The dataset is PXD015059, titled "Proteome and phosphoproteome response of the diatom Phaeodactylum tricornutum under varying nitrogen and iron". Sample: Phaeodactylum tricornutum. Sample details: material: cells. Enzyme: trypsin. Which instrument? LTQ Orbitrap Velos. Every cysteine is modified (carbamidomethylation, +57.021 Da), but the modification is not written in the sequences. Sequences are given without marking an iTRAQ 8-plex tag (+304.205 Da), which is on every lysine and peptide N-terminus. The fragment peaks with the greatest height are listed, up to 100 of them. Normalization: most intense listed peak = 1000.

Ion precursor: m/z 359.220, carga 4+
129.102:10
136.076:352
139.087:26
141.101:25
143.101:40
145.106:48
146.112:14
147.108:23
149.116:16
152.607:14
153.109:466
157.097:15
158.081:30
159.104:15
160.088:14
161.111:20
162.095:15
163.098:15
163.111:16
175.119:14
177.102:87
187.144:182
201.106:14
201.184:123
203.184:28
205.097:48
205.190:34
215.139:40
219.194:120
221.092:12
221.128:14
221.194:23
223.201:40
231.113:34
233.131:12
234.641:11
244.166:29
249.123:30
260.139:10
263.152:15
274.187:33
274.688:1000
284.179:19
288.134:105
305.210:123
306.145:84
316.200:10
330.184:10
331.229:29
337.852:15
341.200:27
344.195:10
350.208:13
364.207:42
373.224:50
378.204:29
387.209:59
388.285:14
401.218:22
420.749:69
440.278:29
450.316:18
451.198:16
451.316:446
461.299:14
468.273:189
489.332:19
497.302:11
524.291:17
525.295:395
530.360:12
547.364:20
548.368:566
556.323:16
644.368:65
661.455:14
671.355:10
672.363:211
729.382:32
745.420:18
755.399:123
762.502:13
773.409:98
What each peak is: {"y1 +K": 451.316, "y2 +P": 548.368, "y2(2+)": 274.688, "y3 +L": 661.455, "y3(2+)": 331.229, "y4 +T": 762.502, "b1 +Y": 468.273, "b2 +G": 525.295, "b3 +F": 672.363, "b4 +T": 773.409, "y2-H2O": 530.360, "b4-H2O": 755.399, "a1": 440.278, "a2": 497.302, "a3": 644.368, "a4": 745.420, "int(GF-CO)": 177.102, "int(TL-CO)": 187.144, "int(GF)": 205.097, "int(TL)": 215.139, "int(FT-CO)": 221.128, "int(FT-H2O)": 231.113, "int(FT)": 249.123, "int(GFT-H2O)": 288.134, "int(GFT)": 306.145, "Y immonium": 136.076, "cleaved tag": 305.210}
First choice: YGFTLPK
P(correct): 0.99
Mods: only the fixed ones
Explained intensity: 70%
Taxon: Phaeodactylum tricornutum
Measured neutral mass: 1432.851 Da
Residues whose order the peaks leave open: none